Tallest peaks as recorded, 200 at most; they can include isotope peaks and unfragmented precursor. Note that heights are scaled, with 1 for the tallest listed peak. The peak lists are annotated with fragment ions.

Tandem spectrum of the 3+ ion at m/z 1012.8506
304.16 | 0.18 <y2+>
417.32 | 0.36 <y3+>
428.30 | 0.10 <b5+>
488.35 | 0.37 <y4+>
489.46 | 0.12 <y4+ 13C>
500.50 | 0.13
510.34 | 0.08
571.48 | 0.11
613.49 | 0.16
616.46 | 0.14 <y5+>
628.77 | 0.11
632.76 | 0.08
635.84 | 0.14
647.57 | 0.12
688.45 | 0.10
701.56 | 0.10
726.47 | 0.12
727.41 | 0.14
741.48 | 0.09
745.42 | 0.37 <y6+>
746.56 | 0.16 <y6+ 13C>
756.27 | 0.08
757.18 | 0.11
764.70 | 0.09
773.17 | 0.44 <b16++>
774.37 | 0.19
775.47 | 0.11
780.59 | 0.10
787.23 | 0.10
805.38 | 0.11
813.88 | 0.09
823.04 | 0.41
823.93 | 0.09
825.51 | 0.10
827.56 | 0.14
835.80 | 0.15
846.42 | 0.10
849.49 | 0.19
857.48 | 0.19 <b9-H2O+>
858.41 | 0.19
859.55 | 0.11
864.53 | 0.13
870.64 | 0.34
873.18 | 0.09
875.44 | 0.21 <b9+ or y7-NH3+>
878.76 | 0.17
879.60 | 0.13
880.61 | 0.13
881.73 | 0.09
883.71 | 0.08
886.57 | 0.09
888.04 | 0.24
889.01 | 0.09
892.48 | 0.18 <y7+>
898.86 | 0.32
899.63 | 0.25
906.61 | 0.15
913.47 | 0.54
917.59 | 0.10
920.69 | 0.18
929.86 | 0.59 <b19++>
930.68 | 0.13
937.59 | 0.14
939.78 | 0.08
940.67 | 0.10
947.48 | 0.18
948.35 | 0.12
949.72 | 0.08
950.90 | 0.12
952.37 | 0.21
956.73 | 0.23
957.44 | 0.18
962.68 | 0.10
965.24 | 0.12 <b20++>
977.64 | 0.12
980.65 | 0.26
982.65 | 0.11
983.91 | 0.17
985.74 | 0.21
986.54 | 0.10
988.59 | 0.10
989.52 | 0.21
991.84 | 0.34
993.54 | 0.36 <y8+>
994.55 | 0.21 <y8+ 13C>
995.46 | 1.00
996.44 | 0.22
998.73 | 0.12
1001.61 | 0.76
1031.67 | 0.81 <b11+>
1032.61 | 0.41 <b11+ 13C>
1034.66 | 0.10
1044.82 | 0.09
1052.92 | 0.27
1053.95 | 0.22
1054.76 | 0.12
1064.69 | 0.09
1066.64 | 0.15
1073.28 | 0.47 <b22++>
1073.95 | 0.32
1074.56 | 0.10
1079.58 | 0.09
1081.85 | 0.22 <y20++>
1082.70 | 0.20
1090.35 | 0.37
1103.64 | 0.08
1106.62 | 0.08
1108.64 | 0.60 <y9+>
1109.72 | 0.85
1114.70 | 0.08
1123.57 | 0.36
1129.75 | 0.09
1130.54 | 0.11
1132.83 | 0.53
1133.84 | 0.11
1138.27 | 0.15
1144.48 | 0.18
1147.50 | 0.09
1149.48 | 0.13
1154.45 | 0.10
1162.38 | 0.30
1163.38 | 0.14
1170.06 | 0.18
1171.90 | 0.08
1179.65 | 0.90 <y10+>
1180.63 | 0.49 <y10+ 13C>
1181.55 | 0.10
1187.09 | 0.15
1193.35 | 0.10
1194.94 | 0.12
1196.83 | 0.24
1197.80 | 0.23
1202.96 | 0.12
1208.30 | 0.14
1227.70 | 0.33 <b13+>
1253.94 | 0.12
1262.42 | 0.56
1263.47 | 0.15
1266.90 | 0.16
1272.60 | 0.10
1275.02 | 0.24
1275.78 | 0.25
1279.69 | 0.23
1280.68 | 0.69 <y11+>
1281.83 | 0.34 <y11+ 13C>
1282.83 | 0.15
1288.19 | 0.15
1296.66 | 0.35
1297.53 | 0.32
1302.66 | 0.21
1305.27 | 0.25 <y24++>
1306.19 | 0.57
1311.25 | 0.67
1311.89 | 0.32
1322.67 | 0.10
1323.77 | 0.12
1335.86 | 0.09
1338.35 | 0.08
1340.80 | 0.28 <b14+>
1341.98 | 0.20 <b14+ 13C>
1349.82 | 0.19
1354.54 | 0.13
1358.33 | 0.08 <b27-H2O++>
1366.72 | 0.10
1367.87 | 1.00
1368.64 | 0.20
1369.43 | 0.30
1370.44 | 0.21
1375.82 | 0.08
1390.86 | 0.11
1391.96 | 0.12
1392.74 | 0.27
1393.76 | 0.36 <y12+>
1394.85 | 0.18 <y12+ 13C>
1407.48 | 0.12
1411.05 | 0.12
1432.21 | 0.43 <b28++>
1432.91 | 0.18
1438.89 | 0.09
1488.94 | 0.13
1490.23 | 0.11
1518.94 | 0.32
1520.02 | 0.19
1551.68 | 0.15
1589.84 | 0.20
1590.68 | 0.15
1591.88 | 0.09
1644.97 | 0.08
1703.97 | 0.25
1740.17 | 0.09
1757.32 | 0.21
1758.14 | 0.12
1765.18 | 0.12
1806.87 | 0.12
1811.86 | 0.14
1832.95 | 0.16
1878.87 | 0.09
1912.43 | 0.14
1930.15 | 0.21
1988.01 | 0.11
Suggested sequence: GIASVSMQTGVPVIFGVITADTM[Oxidation]EQAIER
Confidence in the match: high
PTMs: oxidation on M23 | Chemical formula: C131H218N34O44S2 | Monoisotopic mass: 3035.5308 Da | Mass error: -0.3 ppm | Intensity explained: 27% | Bond coverage: 18 of 28 | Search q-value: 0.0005 | Precursor neutral mass: 3035.530 Da | Residues the ladder does not order: G1-V5, S6-T9, G10-V11, P12-V13, F15-G16

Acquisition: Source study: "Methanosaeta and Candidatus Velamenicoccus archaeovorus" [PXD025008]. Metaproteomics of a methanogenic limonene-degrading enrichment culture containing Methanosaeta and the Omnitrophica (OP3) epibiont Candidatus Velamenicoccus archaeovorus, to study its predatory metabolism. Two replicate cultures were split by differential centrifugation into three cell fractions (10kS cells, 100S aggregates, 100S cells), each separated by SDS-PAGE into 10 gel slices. Recorded for this sample: run type: fraction series; organism: Methanosaeta and Candidatus Velamenicoccus archaeovorus (enrichment culture); material: cells; medium: methanogenic medium with limonene as carbon source; fraction: gel slice 10. Protease used: trypsin. Recorded with CID fragmentation (instrument: LTQ Orbitrap Velos). The fragment scans are low resolution (about ±0.5 m/z).